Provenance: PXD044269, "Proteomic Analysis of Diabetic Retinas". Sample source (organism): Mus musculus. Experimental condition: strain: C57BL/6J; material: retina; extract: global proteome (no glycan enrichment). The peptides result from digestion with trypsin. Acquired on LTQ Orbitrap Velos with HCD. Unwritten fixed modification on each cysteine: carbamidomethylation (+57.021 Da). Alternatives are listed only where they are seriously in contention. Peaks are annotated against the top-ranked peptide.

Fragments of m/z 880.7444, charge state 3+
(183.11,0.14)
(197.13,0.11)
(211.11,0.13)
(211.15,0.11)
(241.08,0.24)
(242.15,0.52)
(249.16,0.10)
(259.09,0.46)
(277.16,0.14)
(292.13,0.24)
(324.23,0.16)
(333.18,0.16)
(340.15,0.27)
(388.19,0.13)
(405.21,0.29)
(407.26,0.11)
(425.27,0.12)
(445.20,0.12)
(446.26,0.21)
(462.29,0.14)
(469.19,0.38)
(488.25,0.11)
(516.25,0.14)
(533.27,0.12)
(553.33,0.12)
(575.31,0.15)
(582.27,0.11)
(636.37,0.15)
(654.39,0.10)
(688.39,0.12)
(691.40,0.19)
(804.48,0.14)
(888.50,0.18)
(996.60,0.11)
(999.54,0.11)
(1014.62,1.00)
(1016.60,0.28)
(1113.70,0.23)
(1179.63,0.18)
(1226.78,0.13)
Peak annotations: nothing assigned
Peptide: unassigned